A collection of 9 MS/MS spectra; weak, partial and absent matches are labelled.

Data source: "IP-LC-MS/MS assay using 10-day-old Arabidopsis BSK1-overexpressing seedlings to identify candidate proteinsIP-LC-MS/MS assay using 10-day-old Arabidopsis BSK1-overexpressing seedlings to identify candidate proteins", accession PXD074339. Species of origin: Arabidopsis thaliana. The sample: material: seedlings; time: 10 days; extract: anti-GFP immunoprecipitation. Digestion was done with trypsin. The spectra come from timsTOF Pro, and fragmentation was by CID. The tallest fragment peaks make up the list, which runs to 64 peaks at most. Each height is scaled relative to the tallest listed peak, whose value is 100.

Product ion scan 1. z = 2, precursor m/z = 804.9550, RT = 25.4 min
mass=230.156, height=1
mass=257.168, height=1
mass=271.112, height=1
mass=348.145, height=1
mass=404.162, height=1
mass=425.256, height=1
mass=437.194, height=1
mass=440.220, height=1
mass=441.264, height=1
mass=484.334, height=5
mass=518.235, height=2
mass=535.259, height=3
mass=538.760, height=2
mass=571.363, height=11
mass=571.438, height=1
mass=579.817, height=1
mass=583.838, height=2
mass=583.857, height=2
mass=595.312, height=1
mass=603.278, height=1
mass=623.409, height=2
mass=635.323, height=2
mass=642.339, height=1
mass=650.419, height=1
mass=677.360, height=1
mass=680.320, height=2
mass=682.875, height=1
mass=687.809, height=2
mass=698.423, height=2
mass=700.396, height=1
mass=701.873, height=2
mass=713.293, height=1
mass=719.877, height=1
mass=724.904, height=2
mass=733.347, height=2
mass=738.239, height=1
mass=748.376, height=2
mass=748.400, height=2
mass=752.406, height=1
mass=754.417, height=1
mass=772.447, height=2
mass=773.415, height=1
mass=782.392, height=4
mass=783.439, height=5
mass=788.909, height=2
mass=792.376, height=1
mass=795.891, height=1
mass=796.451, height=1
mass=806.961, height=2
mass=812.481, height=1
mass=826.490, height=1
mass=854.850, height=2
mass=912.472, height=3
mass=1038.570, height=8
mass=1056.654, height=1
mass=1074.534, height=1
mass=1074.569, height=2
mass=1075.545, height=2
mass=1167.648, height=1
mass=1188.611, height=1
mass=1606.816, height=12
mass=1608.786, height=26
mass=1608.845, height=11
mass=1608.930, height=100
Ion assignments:
b4-H2O	425.256
y4	484.334
b5	571.363
y10 2+	583.838
b7	783.439
prec-NH3 2+	796.451
y7	826.490
y9	1038.570
prec	1608.930
Candidate: GVTK(+57.02)KPDLNDPVLR (20%); else (+57.02)-GVTKKPDLNDPVLR (15%)
Measured neutral mass: 1607.895 Da

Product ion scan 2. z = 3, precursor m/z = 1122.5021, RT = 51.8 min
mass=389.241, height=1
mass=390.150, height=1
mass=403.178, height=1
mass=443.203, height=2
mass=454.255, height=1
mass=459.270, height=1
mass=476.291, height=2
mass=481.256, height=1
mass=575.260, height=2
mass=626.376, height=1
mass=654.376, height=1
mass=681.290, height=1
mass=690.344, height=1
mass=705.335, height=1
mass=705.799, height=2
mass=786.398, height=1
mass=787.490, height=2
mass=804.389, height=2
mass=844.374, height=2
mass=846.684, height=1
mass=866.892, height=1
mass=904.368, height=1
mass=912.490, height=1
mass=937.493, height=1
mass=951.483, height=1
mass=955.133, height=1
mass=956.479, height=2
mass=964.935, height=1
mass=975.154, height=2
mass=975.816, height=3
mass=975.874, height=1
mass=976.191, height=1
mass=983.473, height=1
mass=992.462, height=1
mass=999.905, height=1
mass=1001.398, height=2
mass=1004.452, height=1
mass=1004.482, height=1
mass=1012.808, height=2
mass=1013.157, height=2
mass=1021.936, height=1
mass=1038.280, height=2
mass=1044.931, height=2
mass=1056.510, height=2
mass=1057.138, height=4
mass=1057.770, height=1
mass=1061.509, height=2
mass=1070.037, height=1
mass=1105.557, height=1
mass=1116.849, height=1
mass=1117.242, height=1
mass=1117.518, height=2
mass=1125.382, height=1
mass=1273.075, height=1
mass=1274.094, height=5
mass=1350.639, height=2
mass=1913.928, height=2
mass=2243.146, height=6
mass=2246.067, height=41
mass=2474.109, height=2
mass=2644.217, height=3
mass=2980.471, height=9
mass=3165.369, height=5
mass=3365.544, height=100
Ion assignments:
b4-H2O	443.203
b5	575.260
y15 2+	804.389
prec-NH3 3+	1116.849
y22 2+	1273.075
y12	1350.639
y21	2474.109
y23	2644.217
y27	3165.369
prec	3365.544
Candidate: TVMENFVAFVDK(+57.02)C(+57.02)C(+57.02)AADDKEAC(+57.02)FAVEGPK (25%); else TVMENFVAFVD(+57.02)KC(+57.02)C(+57.02)AADDKEAC(+57.02)FAVEGPK (10%)
Measured neutral mass: 3364.484 Da

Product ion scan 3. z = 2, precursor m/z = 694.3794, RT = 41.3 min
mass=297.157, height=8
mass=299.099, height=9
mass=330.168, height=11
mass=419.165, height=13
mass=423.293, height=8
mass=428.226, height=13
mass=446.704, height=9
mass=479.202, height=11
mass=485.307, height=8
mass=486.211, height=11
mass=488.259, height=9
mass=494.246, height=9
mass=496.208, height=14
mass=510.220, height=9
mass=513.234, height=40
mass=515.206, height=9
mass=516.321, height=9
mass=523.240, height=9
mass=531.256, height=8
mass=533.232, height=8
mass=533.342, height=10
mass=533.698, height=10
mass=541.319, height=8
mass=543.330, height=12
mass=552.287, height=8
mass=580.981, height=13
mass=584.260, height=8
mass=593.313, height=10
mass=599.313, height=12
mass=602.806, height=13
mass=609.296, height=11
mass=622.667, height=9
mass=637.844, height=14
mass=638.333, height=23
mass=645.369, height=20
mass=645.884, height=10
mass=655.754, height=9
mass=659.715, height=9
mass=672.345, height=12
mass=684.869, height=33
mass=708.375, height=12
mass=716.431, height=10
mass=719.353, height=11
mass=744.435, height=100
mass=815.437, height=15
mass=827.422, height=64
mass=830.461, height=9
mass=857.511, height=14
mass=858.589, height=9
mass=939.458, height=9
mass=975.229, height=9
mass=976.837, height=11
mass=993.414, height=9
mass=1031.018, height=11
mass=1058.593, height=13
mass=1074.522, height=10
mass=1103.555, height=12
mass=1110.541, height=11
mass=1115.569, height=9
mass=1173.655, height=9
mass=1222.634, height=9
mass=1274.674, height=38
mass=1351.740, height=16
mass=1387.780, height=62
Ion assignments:
b3	330.168
b5-H2O	513.234
y5	516.321
b5	531.256
y12 2+	637.844
y6	645.369
y7	744.435
y8	857.511
y10	1058.593
y12	1274.674
Candidate: LTDNSIVEQALGK (99%)
Elemental formula: C59H102N16O22
Precursor error: +6.3 ppm
Explained intensity: 28%
Species: Arabidopsis thaliana
Measured neutral mass: 1386.744 Da

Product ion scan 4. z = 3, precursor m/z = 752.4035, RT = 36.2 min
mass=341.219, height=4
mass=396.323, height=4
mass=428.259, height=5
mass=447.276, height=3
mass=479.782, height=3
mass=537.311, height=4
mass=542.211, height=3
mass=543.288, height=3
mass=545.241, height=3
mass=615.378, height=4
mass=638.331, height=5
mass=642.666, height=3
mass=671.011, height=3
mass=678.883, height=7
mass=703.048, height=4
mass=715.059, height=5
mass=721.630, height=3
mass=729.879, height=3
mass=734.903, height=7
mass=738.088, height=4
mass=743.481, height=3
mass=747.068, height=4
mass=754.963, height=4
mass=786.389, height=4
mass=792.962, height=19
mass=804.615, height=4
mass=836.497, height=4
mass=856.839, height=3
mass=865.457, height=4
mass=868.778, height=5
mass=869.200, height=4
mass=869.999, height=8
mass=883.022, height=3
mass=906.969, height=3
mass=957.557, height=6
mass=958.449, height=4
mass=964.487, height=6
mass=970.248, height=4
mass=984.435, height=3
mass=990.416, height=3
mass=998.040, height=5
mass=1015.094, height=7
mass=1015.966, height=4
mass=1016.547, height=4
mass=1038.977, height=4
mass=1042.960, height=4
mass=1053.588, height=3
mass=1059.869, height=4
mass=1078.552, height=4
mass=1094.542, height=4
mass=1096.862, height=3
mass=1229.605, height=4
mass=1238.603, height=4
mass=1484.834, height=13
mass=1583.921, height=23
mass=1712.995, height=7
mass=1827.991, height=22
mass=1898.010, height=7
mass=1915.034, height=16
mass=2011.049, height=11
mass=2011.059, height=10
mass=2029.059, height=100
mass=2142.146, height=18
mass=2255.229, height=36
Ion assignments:
b3	341.219
b4	428.259
y4	447.276
b5	543.288
y12 2+	678.883
y8	957.557
y9-H2O	1053.588
y13	1484.834
y14	1583.921
y16	1827.991
y17-NH3	1898.010
y17	1915.034
y18-H2O	2011.049
y18	2029.059
y19	2142.146
prec	2255.229
Candidate: IINSDEVQSVVNPIK(+57.02)DGSKR (20%); else IINSDEVQSVVNPIKDGSK(+57.02)R (10%); else IINSDEVQSVVNPIKD(+57.02)GSKR (5%)
Measured neutral mass: 2254.189 Da

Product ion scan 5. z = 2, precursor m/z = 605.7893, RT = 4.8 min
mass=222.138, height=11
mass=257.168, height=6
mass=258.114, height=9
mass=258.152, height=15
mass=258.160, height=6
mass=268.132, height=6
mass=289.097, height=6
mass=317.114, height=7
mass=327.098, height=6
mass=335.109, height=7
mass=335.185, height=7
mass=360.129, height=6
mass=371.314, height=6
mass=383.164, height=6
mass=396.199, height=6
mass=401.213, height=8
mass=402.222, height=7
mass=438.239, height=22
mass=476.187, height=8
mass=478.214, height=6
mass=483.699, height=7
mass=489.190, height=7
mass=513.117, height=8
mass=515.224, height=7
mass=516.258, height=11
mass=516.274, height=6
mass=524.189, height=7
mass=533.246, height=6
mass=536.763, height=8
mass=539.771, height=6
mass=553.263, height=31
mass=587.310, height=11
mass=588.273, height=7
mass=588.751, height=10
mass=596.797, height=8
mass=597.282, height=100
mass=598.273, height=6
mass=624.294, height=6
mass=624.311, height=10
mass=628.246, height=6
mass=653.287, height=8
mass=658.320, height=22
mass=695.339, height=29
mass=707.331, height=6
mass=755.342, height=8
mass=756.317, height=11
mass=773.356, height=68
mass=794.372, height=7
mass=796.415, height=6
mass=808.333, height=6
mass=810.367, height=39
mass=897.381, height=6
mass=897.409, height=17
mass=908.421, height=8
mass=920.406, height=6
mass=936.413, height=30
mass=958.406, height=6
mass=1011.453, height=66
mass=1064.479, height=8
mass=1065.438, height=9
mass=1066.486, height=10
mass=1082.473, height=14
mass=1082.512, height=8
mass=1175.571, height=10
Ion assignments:
b4	401.213
y3	438.239
y4	553.263
prec-H2O 2+	596.797
prec-NH3 2+	597.282
y5	624.294
b7	658.320
y6	695.339
b8-H2O	755.342
b8-NH3	756.317
b8	773.356
y7	810.367
y8	897.381
a9	908.421
b9	936.413
y9	1011.453
b10	1064.479
y10-NH3	1065.438
y10	1082.473
Candidate: KANSDAADYQK (99%)
Elemental formula: C50H79N15O20
Precursor error: +1.2 ppm
Explained intensity: 59%
Measured neutral mass: 1209.564 Da

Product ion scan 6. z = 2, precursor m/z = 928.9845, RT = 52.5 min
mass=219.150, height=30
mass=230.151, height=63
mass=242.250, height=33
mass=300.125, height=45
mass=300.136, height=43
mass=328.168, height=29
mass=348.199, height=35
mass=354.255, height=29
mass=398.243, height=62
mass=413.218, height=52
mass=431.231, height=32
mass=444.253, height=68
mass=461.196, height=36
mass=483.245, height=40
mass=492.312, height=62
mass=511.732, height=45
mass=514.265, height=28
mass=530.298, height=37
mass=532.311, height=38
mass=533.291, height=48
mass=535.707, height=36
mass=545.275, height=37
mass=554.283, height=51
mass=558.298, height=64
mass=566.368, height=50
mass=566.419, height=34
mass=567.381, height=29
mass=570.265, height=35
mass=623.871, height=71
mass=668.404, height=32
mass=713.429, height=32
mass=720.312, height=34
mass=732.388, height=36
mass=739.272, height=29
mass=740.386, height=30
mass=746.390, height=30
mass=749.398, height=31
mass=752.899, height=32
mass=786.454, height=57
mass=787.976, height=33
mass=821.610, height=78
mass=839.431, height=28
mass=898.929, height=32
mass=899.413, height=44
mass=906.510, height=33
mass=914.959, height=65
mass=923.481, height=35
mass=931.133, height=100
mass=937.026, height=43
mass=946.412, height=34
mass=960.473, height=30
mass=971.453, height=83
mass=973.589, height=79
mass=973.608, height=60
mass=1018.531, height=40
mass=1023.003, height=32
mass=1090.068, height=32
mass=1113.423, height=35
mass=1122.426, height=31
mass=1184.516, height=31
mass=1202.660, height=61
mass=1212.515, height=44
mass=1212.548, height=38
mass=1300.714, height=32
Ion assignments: no ion series assigned
Candidate: none found
Measured neutral mass: 1855.954 Da

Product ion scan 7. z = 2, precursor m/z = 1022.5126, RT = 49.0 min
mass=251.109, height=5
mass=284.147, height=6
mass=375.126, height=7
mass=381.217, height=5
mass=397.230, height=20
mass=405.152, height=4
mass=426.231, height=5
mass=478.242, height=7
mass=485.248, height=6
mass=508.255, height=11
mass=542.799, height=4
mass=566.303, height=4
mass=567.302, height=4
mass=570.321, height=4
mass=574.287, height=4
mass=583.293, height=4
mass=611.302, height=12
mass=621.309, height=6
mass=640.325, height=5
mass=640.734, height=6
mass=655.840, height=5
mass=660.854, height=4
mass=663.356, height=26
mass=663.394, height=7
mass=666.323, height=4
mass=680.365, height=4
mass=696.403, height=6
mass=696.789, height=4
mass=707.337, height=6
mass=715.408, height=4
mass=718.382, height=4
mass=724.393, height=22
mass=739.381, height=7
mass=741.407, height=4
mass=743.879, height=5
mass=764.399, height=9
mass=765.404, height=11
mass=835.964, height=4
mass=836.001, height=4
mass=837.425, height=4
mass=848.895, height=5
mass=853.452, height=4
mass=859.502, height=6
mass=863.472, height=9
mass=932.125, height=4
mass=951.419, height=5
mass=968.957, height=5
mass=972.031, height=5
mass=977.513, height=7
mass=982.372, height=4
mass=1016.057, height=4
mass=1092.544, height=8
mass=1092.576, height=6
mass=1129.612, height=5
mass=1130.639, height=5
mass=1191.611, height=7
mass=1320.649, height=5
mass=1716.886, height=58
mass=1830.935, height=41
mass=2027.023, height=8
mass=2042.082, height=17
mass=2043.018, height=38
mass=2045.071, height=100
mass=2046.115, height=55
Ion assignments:
y3	381.217
internal PWI	397.230
y4-NH3	478.242
y5	566.303
b5	611.302
y6	663.356
b6	724.393
y7	764.399
y8	863.472
y10	977.513
y11	1092.544
y12	1191.611
y13	1320.649
y16	1716.886
y17	1830.935
Candidate: (+57.02)-GVNPWIEVDGGVTPANAYK (75%)
Measured neutral mass: 2043.011 Da

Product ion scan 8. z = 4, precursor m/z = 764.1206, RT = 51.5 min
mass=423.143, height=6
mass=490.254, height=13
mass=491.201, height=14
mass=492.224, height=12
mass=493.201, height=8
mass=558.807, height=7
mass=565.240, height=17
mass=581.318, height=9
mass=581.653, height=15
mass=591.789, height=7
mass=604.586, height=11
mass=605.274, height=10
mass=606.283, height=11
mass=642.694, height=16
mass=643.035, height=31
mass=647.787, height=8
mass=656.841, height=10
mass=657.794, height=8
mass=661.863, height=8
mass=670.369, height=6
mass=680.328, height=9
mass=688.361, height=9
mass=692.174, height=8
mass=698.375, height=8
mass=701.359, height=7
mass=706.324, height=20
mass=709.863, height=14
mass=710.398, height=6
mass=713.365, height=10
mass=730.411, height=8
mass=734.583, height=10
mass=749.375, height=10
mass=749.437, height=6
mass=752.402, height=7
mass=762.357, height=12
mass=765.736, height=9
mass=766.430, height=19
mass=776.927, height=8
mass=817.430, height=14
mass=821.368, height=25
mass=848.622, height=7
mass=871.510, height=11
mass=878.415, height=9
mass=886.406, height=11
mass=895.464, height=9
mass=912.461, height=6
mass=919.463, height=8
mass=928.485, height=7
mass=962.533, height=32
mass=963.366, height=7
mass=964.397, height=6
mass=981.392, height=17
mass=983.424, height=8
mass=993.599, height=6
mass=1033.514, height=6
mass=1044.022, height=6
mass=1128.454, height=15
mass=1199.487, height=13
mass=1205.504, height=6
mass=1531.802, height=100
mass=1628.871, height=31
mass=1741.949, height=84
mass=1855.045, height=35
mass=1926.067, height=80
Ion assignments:
y4	490.254
y8 2+	491.201
b16 3+	581.318
b16 3+ iso1	581.653
y5	605.274
b18 3+	642.694
y11-H2O 2+	647.787
b13-NH3 2+	701.359
y6	706.324
b13 2+	709.863
b6	749.375
y7	821.368
y8-H2O	963.366
y8	981.392
y9	1128.454
y10	1199.487
b14	1531.802
b15	1628.871
b16	1741.949
b17	1855.045
b18	1926.067
Candidate: (+57.02)-TDHQPIKEGALGNIPIIAFC(+57.02)DTDSPMR (25%); else TDH(+57.02)QPIKEGALGNIPIIAFC(+57.02)DTDSPMR (10%)
Measured neutral mass: 3052.453 Da

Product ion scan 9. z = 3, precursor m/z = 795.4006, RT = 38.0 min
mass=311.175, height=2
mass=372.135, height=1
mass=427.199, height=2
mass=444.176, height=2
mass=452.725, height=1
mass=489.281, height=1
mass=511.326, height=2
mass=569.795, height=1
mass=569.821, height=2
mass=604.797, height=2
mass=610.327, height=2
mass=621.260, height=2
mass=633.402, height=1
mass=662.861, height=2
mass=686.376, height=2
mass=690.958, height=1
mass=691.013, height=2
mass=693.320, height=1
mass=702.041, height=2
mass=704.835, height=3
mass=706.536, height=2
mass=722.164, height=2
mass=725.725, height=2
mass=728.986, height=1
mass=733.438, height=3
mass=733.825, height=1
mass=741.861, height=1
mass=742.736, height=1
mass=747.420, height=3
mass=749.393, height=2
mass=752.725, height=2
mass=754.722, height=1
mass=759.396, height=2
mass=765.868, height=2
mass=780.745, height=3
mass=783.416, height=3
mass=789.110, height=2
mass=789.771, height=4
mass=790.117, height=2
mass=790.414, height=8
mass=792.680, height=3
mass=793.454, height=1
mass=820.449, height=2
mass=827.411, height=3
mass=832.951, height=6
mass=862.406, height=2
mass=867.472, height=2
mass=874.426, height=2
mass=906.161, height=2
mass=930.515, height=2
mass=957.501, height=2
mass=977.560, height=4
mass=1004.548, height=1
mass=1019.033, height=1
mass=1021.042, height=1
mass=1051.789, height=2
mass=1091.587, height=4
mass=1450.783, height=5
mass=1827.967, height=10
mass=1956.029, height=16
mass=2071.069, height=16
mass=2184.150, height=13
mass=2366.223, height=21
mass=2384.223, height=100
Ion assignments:
y9 2+	489.281
y7	733.438
y13 2+	783.416
y14 2+	832.951
y9	977.560
y12	1450.783
y15	1827.967
y17	1956.029
y18	2071.069
y19	2184.150
prec	2384.223
Candidate: EAIDGAYVDK(+57.02)KC(+57.02)PFTGTVSIR (20%); else EAIDGAYVDKK(+57.02)C(+57.02)PFTGTVSIR (20%)
Measured neutral mass: 2383.180 Da